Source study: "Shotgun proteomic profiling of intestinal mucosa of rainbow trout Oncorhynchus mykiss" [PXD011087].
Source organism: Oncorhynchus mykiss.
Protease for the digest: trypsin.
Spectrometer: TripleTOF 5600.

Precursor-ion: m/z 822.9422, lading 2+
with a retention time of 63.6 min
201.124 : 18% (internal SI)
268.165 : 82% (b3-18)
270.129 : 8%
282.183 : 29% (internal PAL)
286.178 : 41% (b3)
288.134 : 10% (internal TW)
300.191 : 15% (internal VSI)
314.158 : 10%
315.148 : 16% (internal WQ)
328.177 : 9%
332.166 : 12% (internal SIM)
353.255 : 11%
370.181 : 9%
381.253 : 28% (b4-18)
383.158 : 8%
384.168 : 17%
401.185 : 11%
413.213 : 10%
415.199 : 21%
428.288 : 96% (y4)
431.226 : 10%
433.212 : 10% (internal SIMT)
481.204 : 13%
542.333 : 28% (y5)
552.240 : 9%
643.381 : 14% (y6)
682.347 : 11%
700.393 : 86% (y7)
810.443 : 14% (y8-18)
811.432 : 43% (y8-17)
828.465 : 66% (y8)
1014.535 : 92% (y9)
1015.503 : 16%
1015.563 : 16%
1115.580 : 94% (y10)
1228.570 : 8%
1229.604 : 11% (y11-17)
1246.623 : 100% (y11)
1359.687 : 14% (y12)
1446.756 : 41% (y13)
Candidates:
1. VVSIMTWQGTNPALK, 99%
Precursor error: -0.4 ppm | Bonds covered: 10 of 14 | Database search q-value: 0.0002 | Source protein: N-acyl-aliphatic-L-amino acid amidohydrolase (LOC110494017, A0A8C7Q0V6) | Protein positions: 70-84